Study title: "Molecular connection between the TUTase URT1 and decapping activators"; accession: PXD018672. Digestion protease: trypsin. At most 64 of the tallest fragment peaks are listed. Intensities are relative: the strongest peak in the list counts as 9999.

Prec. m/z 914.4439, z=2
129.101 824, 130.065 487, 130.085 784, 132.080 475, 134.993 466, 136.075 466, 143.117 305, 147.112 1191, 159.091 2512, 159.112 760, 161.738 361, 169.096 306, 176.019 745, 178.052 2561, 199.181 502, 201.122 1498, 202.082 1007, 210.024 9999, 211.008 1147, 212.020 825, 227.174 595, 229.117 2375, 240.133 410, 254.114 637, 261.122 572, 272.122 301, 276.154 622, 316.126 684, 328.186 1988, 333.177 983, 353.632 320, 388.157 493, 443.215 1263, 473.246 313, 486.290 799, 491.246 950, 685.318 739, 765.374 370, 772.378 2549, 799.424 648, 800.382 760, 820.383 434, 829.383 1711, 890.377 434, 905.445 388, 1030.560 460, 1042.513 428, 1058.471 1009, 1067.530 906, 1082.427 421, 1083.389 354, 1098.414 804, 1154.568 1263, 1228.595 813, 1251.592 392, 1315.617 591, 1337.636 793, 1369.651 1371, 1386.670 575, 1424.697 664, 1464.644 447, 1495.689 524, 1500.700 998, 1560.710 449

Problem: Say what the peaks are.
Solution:
m/z 143.117: a_2
m/z 159.091: immonium W
m/z 443.215: y_3
m/z 685.318: y_11-NH3++
m/z 799.424: y_6
m/z 820.383: y_14-H2O++
m/z 829.383: y_14++
m/z 905.445: p-H2O++
m/z 1042.513: y_8
m/z 1228.595: y_9
m/z 1315.617: y_10
m/z 1369.651: y_11-NH3
m/z 1386.670: y_11
m/z 1560.710: y_13

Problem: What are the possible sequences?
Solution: GLPSSASWQDLKDHMR
ID confidence: very strong

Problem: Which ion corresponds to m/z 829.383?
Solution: At m/z 829.383 the ion is y_14++, which denotes the last 14 residues (PSSASWQDLKDHMR), charge 2+.

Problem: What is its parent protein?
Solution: Serine/arginine-rich splicing factor SR34A (SR34A, A2RVS6), residues 128 to 143 (not unique: other genes encoding it, 11).